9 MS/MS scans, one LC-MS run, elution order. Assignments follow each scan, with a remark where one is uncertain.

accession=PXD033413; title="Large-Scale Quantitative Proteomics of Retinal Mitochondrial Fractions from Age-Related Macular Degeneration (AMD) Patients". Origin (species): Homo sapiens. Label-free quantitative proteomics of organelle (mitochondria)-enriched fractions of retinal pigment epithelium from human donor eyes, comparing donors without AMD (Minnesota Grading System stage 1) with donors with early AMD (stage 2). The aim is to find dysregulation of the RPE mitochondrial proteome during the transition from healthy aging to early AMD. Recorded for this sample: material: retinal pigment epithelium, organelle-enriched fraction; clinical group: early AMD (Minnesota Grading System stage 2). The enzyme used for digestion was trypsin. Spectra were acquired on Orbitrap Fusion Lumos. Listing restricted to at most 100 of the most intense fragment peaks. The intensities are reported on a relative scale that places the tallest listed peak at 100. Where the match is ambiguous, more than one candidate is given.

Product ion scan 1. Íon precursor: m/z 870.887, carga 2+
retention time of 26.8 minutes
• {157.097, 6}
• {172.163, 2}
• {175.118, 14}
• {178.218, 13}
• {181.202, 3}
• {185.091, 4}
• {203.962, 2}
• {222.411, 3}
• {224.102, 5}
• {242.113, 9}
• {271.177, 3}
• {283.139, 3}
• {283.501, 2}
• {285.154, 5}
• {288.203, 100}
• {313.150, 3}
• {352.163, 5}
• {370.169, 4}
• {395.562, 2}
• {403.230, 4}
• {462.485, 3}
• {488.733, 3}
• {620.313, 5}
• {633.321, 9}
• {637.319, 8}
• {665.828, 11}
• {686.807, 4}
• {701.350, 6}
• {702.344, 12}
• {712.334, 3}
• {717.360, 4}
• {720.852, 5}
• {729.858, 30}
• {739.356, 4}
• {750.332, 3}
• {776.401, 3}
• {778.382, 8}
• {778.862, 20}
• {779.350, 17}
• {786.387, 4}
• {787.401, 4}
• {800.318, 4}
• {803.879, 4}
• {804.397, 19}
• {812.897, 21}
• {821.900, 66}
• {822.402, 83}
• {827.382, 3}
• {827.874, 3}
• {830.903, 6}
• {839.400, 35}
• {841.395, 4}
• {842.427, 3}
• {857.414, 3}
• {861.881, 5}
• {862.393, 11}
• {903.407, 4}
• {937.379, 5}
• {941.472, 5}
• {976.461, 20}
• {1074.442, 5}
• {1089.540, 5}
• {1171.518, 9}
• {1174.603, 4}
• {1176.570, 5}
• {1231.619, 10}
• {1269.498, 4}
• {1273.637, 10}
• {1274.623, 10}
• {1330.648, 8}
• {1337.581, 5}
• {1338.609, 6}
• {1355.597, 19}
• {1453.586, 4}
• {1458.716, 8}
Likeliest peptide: SPGAGPSLHHS[Phospho]TEDLR - confident, 98%
Share of listed intensity explained: 74%; Species: Homo sapiens
Peak identities:
m/z 157.097: a2
m/z 175.118: y1
m/z 185.091: b2
m/z 224.102: b3-H2O
m/z 242.113: b3
m/z 271.177: y2-NH3
m/z 283.139: internal PGAG
m/z 285.154: a4
m/z 288.203: y2
m/z 313.150: b4
m/z 352.163: b5-H2O
m/z 370.169: b5
m/z 403.230: y3
m/z 488.733: y8-H3PO4^2
m/z 633.321: y5
m/z 637.319: y11-H3PO4^2
m/z 665.828: y12-H3PO4^2
m/z 701.350: y13-H3PO4^2
m/z 702.344: y6-H3PO4
m/z 729.858: y14-H3PO4^2
m/z 750.332: y13^2
m/z 776.401: a9
m/z 778.382: y15-H3PO4^2
m/z 786.387: b9-H2O
m/z 800.318: y6
m/z 804.397: b9
m/z 821.900: prec-H3PO4^2
m/z 822.402: prec-H3PO4^2 M+1
m/z 827.382: y15^2
m/z 839.400: y7-H3PO4
m/z 861.881: prec-H2O^2
m/z 937.379: y7
m/z 941.472: b10
m/z 976.461: y8-H3PO4
m/z 1074.442: y8
m/z 1089.540: y9-H3PO4
m/z 1176.570: y10-H3PO4
m/z 1273.637: y11-H3PO4
m/z 1330.648: y12-H3PO4
m/z 1355.597: b14-H3PO4
m/z 1453.586: b14
m/z 1458.716: y14-H3PO4

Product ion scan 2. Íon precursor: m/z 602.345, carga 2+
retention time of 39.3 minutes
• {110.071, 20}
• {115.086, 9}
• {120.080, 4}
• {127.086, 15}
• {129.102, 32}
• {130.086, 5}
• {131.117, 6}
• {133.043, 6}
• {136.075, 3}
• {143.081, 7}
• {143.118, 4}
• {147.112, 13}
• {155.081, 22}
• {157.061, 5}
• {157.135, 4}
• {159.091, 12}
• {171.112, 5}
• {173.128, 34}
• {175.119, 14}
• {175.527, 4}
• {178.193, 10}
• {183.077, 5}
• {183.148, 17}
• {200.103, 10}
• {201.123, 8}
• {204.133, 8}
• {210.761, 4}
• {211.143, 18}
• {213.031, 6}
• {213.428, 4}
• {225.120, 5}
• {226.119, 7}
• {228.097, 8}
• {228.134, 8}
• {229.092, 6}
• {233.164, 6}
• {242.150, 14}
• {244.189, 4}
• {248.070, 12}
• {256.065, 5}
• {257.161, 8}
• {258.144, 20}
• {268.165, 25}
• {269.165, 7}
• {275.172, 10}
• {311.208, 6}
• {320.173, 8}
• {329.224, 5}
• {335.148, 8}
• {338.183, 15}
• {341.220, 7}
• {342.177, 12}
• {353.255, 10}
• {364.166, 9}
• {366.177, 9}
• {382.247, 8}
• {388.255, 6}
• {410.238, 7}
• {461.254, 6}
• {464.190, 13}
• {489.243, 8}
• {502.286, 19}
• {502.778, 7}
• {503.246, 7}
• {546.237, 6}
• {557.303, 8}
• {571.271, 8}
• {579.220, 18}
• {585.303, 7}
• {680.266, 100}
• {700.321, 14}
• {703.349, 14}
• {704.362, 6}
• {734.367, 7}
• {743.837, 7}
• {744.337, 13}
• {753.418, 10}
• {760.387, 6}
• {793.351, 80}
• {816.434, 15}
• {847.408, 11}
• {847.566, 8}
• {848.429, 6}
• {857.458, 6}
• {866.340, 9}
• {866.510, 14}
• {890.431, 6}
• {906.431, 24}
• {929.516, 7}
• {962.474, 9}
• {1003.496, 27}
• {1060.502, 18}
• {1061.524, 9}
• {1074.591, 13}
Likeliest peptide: SLHLDHIIQK - confident, 99%
Share of listed intensity explained: 23%; Species: Homo sapiens; Peptide ends: one end was not made by the enzyme
Peak identities:
m/z 110.071: imm(H)
m/z 129.102: y1-H2O
m/z 130.086: y1-NH3
m/z 147.112: y1
m/z 173.128: a2
m/z 201.123: b2
m/z 257.161: y2-H2O
m/z 258.144: y2-NH3
m/z 275.172: y2
m/z 320.173: b3-H2O
m/z 338.183: b3
m/z 388.255: y3
m/z 502.286: y8^2
m/z 703.349: b6
m/z 753.418: y6
m/z 816.434: b7
m/z 866.510: y7
m/z 929.516: b8

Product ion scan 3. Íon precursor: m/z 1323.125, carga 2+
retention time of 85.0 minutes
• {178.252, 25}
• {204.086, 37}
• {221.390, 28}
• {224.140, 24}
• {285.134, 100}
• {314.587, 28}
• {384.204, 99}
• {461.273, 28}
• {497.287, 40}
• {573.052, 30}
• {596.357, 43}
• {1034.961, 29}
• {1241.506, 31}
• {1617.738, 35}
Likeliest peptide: FHVIVAEC[Carbamidomethyl]APFC[Carbamidomethyl]QGHEMAVNLSK via the M+1 peak - fairly confident, 90%
Share of listed intensity explained: 60%; Species: Homo sapiens
Peak identities:
m/z 285.134: b2
m/z 384.204: b3
m/z 461.273: y4
m/z 497.287: b4
m/z 596.357: b5
m/z 1617.738: y14

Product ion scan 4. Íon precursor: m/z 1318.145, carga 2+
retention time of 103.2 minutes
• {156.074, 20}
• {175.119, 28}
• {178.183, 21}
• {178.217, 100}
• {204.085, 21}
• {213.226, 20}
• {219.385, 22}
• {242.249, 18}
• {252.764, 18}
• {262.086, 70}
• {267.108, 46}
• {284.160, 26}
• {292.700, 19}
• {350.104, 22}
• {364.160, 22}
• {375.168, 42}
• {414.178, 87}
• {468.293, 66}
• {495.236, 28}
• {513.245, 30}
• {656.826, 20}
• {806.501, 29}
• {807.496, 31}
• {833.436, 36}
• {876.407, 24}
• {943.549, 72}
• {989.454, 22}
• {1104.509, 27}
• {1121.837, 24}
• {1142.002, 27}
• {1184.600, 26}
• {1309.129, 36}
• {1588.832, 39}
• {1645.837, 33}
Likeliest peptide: EHFVFTDIDGQVYHLTVEGNSVK via the M+1 peak - tentative, 60%; else anything else - tentative, 40%
Peak identities:
m/z 267.108: b2
m/z 414.178: b3
m/z 495.236: b4-H2O
m/z 513.245: b4
m/z 833.436: y8
m/z 989.454: b8
m/z 1104.509: b9
m/z 1184.600: y21^2
m/z 1309.129: prec-NH3^2
m/z 1645.837: y15

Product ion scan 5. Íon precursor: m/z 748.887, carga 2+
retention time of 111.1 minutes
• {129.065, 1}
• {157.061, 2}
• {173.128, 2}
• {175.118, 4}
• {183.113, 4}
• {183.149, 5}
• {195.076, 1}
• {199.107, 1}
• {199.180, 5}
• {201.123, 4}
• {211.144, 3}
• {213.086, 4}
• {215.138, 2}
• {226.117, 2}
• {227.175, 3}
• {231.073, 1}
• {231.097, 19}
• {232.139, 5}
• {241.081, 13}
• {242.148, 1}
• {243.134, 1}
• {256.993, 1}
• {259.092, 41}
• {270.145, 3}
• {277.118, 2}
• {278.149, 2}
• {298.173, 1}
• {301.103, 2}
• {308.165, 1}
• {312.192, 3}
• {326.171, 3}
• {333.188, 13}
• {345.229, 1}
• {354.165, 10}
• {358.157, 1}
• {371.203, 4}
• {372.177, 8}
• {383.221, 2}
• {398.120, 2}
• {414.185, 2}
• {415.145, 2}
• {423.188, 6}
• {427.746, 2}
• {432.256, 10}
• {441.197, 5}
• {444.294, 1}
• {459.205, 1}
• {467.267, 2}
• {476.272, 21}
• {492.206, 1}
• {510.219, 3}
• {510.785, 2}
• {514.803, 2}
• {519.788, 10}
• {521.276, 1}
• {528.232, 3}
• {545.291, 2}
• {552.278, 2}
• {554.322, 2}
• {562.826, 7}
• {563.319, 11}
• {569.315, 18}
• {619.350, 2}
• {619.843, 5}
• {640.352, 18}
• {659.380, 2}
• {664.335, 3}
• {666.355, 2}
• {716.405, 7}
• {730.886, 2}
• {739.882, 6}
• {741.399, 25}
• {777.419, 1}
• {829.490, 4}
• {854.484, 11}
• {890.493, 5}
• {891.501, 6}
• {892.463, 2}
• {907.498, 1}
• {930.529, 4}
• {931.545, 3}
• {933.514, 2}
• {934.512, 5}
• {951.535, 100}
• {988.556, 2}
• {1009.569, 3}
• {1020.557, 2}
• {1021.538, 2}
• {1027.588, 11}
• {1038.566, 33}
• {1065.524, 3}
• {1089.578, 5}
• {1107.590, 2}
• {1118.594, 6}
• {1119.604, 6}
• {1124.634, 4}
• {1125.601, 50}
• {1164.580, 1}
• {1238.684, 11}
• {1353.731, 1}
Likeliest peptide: EELSSPLTAHVTGR - confident, 99%
Share of listed intensity explained: 74%; Species: Homo sapiens; Peptide ends: one end was not made by the enzyme
Peak identities:
m/z 173.128: internal LS-CO
m/z 175.118: y1
m/z 183.113: internal LS-H2O
m/z 183.149: internal PL-CO
m/z 201.123: internal LS
m/z 211.144: internal PL
m/z 215.138: internal LT
m/z 231.097: a2
m/z 232.139: y2
m/z 241.081: b2-H2O
m/z 243.134: internal EL
m/z 259.092: b2
m/z 312.192: internal PLT
m/z 333.188: y3
m/z 354.165: b3-H2O
m/z 371.203: y7^2
m/z 372.177: b3
m/z 427.746: y8^2
m/z 432.256: y4
m/z 441.197: b4-H2O
m/z 459.205: b4
m/z 467.267: y9-H2O^2
m/z 476.272: y9^2
m/z 510.785: y10-H2O^2
m/z 519.788: y10^2
m/z 528.232: b5-H2O
m/z 569.315: y5
m/z 619.843: y12^2
m/z 640.352: y6
m/z 739.882: prec-H2O^2
m/z 741.399: y7
m/z 854.484: y8
m/z 934.512: y9-NH3
m/z 951.535: y9
m/z 1020.557: y10-H2O
m/z 1021.538: y10-NH3
m/z 1038.566: y10
m/z 1065.524: b10
m/z 1107.590: y11-H2O
m/z 1125.601: y11
m/z 1164.580: b11
m/z 1238.684: y12

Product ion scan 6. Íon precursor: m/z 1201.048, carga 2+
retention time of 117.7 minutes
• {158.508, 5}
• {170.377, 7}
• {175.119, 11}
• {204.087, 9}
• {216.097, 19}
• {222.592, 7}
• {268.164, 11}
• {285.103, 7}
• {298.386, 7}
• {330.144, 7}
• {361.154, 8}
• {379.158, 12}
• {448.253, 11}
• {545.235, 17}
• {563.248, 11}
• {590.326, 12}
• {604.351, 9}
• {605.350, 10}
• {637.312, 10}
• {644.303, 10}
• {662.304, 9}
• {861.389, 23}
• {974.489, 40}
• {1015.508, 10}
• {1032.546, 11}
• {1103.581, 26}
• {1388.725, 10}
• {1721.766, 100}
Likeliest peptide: TNYTTVPQEFMDHSISPFMR - fairly confident, 90%
Share of listed intensity explained: 57%; Species: Homo sapiens; Peptide ends: one end was not made by the enzyme
Peak identities:
m/z 175.119: y1
m/z 216.097: b2
m/z 361.154: b3-H2O
m/z 379.158: b3
m/z 563.248: b5-H2O
m/z 637.312: y5
m/z 662.304: b6-H2O
m/z 861.389: y14^2
m/z 974.489: y8
m/z 1721.766: y14

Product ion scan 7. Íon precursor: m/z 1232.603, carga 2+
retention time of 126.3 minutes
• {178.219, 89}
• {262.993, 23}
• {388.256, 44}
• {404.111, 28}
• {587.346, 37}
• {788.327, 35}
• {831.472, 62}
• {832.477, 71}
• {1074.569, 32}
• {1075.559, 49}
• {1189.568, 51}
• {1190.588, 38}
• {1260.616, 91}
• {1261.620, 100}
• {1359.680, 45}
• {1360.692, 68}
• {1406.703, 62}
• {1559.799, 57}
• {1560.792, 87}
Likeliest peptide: VSNGAGTMSVSLVADEN[Deamidated]PFAQGALK - tentative, 45%; else VSN[Deamidated]GAGTMSVSLVADENPFAQGALK - tentative, 40%; else anything else - doubtful, 15%
Species: Homo sapiens
Peak identities for the leading candidate:
m/z 388.256: y4
m/z 587.346: y6
m/z 788.327: b9-NH3
m/z 831.472: y8
m/z 1075.559: y10
m/z 1190.588: y11
m/z 1261.620: y12
m/z 1360.692: y13
m/z 1560.792: y15

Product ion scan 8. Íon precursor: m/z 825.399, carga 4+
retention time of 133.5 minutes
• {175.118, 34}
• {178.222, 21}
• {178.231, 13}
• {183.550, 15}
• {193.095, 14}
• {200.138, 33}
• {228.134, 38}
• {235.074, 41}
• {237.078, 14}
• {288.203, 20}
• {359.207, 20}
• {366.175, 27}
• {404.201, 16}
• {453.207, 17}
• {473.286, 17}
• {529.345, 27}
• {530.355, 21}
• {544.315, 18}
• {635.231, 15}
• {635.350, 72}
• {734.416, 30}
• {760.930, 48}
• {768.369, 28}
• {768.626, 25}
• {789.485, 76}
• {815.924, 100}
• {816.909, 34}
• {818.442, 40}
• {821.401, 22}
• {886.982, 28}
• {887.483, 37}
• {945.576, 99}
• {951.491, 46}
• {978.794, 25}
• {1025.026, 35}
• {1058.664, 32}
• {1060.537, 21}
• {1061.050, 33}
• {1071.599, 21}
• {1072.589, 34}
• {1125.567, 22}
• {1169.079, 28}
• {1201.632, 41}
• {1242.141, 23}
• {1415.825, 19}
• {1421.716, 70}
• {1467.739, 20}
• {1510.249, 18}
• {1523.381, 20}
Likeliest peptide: LDHSTDFFSEAFEHN[Deamidated]GRPYSLLVYIPSR - fairly confident, 90%
Share of listed intensity explained: 29%; Species: Homo sapiens
Peak identities:
m/z 175.118: y1
m/z 228.134: y4-NH3^2
m/z 366.175: b3
m/z 453.207: b4
m/z 635.350: y5
m/z 734.416: y6
m/z 760.930: y13^2
m/z 768.369: y26^4
m/z 768.626: y26^4 M+1
m/z 818.442: y14^2
m/z 951.491: y16^2
m/z 1025.026: y17^2
m/z 1060.537: y18^2

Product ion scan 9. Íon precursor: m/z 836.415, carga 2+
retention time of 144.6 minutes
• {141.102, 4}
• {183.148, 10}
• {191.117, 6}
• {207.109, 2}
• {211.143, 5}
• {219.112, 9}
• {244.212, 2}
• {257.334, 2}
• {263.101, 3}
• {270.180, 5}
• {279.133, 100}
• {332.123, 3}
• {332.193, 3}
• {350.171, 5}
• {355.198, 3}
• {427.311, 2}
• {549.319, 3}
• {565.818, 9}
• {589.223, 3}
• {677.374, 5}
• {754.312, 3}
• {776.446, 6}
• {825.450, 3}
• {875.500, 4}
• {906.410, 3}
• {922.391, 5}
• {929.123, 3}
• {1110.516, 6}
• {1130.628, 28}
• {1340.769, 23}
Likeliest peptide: FDSFADASVLGVLAPY - fairly confident, 90%
Share of listed intensity explained: 54%; Species: Homo sapiens; Peptide ends: one end was not made by the enzyme
Peak identities:
m/z 191.117: internal FA-CO
m/z 219.112: internal FA
m/z 263.101: b2
m/z 270.180: internal VLG
m/z 279.133: y2
m/z 332.123: b3-H2O
m/z 350.171: y3
m/z 754.312: b7
m/z 922.391: b9-H2O
m/z 1110.516: b11